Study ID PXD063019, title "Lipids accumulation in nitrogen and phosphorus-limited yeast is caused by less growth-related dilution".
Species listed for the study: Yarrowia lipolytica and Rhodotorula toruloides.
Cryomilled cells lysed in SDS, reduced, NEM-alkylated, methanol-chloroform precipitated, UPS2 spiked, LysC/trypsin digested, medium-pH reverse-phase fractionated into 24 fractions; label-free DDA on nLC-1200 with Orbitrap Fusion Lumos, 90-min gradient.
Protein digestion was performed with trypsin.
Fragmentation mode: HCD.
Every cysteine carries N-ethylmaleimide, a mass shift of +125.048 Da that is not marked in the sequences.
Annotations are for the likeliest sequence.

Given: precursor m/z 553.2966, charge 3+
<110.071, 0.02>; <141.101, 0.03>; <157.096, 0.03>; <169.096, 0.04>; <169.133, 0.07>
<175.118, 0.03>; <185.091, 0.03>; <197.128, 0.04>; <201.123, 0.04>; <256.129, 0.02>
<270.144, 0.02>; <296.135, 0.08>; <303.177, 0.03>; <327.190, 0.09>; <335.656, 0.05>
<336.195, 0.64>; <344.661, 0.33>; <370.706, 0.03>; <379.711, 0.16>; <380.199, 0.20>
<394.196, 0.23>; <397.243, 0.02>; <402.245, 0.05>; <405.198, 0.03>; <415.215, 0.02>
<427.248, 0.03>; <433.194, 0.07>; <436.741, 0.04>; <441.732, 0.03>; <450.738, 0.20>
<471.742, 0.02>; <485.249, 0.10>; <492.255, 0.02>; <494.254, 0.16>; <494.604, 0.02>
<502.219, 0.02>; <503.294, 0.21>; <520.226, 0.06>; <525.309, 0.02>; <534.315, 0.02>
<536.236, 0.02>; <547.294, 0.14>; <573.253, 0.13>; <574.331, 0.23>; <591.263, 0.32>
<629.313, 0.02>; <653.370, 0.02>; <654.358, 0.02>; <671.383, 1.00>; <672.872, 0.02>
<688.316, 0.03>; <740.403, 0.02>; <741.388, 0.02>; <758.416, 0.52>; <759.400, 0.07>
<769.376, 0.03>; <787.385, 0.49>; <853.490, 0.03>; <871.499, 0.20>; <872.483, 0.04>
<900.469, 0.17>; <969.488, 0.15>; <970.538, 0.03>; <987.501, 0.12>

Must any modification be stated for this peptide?
No.

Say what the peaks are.
175.118 = y(1)+ +R, 303.177 = y(2)+ +Q, 402.245 = y(3)+ +V, 503.294 = y(4)+ +T, 574.331 = y(5)+ +A, 671.383 = y(6)+ +P, 336.195 = y(6)++, 758.416 = y(7)+ +S, 379.711 = y(7)++, 871.499 = y(8)+ +L, 534.315 = y(10)++ +PV, 296.135 = b(3)+ +SAH, 433.194 = b(4)+ +H, 520.226 = b(5)+ +S, 591.263 = b(6)+ +A, 688.316 = b(7)+ +P, 344.661 = b(7)++, 787.385 = b(8)+ +V, 394.196 = b(8)++, 900.469 = b(9)+ +L, 450.738 = b(9)++, 987.501 = b(10)+ +S, 494.254 = b(10)++, 653.370 = y(6)-H2O+, 654.358 = y(6)-NH3+, 327.190 = y(6)-H2O++, 740.403 = y(7)-H2O+, 741.388 = y(7)-NH3+, 370.706 = y(7)-H2O++, 853.490 = y(8)-H2O+, 427.248 = y(8)-H2O++, 525.309 = y(10)-H2O++, 672.872 = y(13)-H2O++, 502.219 = b(5)-H2O+, 573.253 = b(6)-H2O+, 335.656 = b(7)-H2O++, 769.376 = b(8)-H2O+, 441.732 = b(9)-H2O++, 969.488 = b(10)-H2O+, 485.249 = b(10)-H2O++, 405.198 = a(4)+, 547.294 = p-H2O+++, 141.101 = int(AP-CO), 157.096 = int(SP-CO), 169.096 = int(AP), 169.133 = int(PV-CO), 185.091 = int(SP), 197.128 = int(PV), 201.123 = int(LS), 256.129 = int(SAP), 270.144 = int(PAT), 397.243 = int(PVLS), 110.071 = immonium H

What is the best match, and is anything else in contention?
SAHHSAPVLSPATVQR
Match confidence: 99%
Other contenders: none in contention

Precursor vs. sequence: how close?
Computed m/z 553.2971, giving -1.0 ppm error.

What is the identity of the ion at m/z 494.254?
For m/z 494.254, the assignment is b(10)++: the first 10 residues (SAHHSAPVLS), charge 2+.